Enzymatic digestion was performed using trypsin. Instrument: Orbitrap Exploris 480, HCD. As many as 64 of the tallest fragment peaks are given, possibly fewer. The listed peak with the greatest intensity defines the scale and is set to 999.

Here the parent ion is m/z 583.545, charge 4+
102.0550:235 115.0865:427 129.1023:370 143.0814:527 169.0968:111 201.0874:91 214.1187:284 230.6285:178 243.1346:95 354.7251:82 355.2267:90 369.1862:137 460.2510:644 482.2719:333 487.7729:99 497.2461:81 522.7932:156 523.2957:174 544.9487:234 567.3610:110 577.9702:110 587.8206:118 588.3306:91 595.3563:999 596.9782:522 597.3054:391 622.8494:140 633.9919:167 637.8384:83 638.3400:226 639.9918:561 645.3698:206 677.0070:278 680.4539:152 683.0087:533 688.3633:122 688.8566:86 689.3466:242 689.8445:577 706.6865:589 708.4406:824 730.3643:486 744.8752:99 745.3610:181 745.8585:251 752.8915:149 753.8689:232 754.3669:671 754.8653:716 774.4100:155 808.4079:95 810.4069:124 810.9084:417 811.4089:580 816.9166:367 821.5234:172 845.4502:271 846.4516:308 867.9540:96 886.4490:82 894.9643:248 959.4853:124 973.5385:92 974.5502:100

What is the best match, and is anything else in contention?
AAAAEEGVQEMPERVMTIRSR 99%

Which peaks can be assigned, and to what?
102.0550	immonium E
115.0865	a2
143.0814	b2
214.1187	b3
544.9487	y13 3+
577.9702	y14 3+
596.9782	y15 3+
622.8494	y10 2+
639.9918	y16 3+
683.0087	y17 3+
688.3633	y11 2+
706.6865	y18 3+
730.3643	y19 3+
752.8915	y12 2+
808.4079	y13-NH3 2+
816.9166	y13 2+
886.4490	y15-NH3 2+
894.9643	y15 2+
959.4853	y16 2+
Probably mixed in: PRDIIILECTEAKAEGKPTSR, 4+, precursor 582.57. Ions: b3 369.1862, y4 460.2510, b4 482.2719, b5 595.3563, y6 645.3698, b6 708.4406, y7 774.4100, b7 821.5234, y8 845.4502, y9 973.5385